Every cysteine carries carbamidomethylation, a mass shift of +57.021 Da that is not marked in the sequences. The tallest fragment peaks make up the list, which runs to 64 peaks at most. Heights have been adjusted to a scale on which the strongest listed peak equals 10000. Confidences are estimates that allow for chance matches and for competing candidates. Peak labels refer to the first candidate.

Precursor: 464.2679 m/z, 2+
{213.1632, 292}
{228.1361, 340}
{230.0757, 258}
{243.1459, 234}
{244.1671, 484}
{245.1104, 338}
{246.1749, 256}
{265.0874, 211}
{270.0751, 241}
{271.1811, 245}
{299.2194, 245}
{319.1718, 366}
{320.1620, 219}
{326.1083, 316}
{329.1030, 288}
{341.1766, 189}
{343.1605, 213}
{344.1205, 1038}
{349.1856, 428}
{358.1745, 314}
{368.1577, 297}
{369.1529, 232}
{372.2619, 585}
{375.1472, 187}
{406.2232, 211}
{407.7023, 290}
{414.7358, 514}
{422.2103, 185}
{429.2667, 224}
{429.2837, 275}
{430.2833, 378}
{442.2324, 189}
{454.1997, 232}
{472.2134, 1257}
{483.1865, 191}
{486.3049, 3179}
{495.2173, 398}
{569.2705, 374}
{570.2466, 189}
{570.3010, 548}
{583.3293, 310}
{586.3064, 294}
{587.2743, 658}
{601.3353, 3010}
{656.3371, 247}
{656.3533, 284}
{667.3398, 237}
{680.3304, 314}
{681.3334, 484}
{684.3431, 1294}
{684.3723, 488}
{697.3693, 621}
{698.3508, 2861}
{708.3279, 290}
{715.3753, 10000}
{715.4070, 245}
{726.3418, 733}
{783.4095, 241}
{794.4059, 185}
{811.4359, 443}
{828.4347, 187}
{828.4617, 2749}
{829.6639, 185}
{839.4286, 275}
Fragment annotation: 486.30: y5, 828.46: y8, 372.26: y3, 414.74: y8++, 684.37: b7, 244.17: y2, 811.44: y8-NH3, 429.28: y4, 667.34: b7-NH3, 243.15: int. GGK, 343.16: int. VNE, 406.22: y8-NH3++, 442.23: b4
Peptide call: VVNEGGKPK
Estimated probability: 98%
Formula: C40H70N12O13 | Calculated monoisotopic mass: 926.5185 Da | Precursor mass error: +2.9 ppm | Bond coverage: 5 of 8 | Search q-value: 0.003 | Neutral mass: 926.521 Da

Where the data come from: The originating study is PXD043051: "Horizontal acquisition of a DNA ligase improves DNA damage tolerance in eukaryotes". Material from Adineta vaga was analysed. Proteins were digested with trypsin. MS used: timsTOF Pro.